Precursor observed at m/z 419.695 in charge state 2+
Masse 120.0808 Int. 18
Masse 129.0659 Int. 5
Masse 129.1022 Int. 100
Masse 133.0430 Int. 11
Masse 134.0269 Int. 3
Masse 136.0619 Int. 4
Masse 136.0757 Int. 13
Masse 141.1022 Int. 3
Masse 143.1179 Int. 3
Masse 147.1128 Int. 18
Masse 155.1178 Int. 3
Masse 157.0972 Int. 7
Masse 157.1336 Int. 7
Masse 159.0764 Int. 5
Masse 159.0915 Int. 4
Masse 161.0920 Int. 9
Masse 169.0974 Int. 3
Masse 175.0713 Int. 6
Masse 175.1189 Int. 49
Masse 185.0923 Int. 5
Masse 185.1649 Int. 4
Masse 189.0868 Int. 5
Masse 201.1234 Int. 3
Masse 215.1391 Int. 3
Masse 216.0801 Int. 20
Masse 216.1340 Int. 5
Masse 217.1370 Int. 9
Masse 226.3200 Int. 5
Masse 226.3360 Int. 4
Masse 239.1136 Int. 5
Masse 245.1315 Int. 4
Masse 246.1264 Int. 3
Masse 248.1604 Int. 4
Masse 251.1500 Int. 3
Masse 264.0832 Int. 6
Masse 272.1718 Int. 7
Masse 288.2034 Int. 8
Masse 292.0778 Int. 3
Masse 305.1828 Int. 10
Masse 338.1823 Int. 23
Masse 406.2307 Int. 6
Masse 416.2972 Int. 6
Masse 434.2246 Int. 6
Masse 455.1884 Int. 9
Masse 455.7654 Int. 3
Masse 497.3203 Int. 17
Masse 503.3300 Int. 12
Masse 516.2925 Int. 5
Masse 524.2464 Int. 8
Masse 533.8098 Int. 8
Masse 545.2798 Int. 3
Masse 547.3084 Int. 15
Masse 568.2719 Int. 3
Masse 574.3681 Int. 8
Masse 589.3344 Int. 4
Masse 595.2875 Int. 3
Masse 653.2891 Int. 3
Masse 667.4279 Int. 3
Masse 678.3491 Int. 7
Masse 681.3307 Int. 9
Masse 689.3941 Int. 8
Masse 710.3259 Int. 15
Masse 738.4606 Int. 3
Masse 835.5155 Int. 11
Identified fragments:
y1	147.1128
y2	248.1604
y3	305.1828
y4	434.2246
y5	547.3084
y6	678.3491
b2	292.0778
y1-H2O	129.1022
a1	133.0430
a2	264.0832
Matches:
1) C(cam)MLEGTK, 90%
Modifications: carbamidomethylation on C1; Molecular formula: C33H59N9O12S2; Bond coverage: 6 of 6; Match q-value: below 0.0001
Probable co-eluting peptide: HTTDLDASKIR/3 at m/z 419.56, with y1 175.1189, b2 239.1136, y2 288.2034, y3 416.2972, b4 455.1884, y4 503.3300, b5 568.2719, y5 574.3681, y6 689.3941

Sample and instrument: Organism of origin: Rattus norvegicus. Sample conditions: strain: Brown Norway; material: visual cortex; treatment: orchiectomy. Digestion was done with trypsin. The experiment used Orbitrap Exploris 480 as its mass spectrometer.